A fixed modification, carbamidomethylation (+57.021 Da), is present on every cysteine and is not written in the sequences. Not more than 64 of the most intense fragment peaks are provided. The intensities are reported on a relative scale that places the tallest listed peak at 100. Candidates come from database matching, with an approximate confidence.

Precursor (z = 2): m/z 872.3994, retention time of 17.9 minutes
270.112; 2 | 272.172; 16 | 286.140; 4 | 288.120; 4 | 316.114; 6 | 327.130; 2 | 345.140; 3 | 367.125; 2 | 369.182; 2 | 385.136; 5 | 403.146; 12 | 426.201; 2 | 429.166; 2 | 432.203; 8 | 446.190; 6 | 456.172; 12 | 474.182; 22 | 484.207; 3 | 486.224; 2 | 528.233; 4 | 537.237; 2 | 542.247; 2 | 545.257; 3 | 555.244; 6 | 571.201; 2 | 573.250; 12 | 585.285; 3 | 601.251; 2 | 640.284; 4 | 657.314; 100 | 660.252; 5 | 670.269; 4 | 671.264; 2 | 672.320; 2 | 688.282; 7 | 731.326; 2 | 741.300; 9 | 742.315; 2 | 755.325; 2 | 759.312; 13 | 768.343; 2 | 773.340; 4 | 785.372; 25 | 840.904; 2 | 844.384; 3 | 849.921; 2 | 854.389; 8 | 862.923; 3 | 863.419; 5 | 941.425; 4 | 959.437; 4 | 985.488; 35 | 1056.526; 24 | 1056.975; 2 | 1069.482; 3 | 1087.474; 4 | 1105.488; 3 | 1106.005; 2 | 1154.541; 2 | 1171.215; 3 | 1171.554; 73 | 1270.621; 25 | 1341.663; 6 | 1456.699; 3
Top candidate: SAEDAVDALSQPQCPR (firm, 99%)
PTMs: only the fixed ones | Calculated mass: 1742.7894 Da | Mass error: -2.9 ppm | Cleavages seen: 10 of 15 | Order taken from the database: S1-E3, L9-S10, P12-Q13, P15-R16
Peak annotations: 270.112: b3-H2O+ | 272.172: y2+ | 286.140: internal DAV | 288.120: b3+ | 316.114: internal AED | 385.136: b4-H2O+ | 403.146: b4+ | 432.203: y3+ | 446.190: a5+ | 456.172: b5-H2O+ | 474.182: b5+ | 542.247: y4-H2O+ | 545.257: a6+ | 555.244: b6-H2O+ | 573.250: b6+ | 640.284: y5-NH3+ | 657.314: y5+ | 670.269: b7-H2O+ | 688.282: b7+ | 741.300: b8-H2O+ | 759.312: b8+ | 768.343: y6-NH3+ | 785.372: y6+ | 854.389: b9-H2O+ | 941.425: b10-H2O+ | 959.437: b10+ | 985.488: y8+ | 1056.526: y9+ | 1069.482: b11-H2O+ | 1171.554: y10+ | 1270.621: y11+ | 1341.663: y12+ | 1456.699: y13+

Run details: Species: Myxococcus xanthus. Conditions of this sample: material: cells; treatment: biotin 100 µM and cephalexin 35 µg/ml; time: 4 h; medium: 1% CTT liquid medium; extract: streptavidin enrichment of biotinylated proteins, on-bead tryptic digest. Proteins were proteolysed with trypsin. Instrument: Orbitrap Exploris 480; fragmentation: HCD.